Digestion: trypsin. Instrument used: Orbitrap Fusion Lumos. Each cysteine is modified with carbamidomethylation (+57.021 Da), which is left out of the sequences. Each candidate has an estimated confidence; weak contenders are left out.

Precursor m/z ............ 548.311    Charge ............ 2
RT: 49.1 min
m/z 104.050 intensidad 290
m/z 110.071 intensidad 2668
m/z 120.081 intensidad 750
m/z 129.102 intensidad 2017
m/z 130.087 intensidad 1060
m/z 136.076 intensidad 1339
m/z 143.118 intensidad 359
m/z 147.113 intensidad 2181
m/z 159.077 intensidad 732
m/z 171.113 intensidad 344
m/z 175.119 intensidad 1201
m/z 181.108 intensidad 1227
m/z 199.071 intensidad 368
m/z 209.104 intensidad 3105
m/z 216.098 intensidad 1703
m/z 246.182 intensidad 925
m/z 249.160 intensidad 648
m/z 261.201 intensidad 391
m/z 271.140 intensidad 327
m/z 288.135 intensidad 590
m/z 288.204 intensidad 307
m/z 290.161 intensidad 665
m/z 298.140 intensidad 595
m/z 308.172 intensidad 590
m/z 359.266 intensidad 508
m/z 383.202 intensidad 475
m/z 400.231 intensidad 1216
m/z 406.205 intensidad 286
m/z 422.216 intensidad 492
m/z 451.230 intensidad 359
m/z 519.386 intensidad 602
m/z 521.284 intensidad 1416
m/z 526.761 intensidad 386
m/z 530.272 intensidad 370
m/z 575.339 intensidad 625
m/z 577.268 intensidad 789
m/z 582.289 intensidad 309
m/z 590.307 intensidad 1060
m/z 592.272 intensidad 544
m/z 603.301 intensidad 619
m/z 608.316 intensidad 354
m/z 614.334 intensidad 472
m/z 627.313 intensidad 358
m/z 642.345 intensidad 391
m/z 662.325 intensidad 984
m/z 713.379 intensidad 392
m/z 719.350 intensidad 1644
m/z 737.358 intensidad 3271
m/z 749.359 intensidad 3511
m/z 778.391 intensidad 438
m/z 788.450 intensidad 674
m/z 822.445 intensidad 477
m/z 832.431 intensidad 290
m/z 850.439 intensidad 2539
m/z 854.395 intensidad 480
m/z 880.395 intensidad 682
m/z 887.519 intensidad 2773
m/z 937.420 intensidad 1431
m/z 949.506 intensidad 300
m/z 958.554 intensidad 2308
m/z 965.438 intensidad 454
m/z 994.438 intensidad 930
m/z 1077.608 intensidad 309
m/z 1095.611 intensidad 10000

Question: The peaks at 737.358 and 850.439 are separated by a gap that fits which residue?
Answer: Here the gap is 113.081, a match for leucine or isoleucine (L/I) with its residue mass of 113.084.

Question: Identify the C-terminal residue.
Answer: K, lysine.

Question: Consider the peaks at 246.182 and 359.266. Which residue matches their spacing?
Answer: Between the peaks lies a gap of 113.084, matching leucine or isoleucine (L/I), for which the residue mass is 113.084.

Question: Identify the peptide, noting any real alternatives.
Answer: HAVNVSELVK
Reliability: very strong

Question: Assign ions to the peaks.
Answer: 110.071 Imm-H, 129.102 y1-H2O, 130.087 y1-NH3, 143.118 internal-AV-CO, 147.113 y1, 171.113 internal-AV, 181.108 a2, 209.104 b2, 246.182 y2, 290.161 b3-H2O, 308.172 b3, 359.266 y3, 422.216 b4, 521.284 b5, 575.339 y5, 590.307 b6-H2O, 608.316 b6, 719.350 b7-H2O, 737.358 b7, 788.450 y7, 822.445 a8, 832.431 b8-H2O, 850.439 b8, 887.519 y8, 949.506 b9, 958.554 y9, 1095.611 precursor
Apparently also in the isolation window: TGGMSDFPQR [z=2] - 159.077 b2, 175.119 y1, 216.098 b3, 400.231 y3, 662.325 y5, 749.359 y6, 880.395 y7, 937.420 y8, 994.438 y9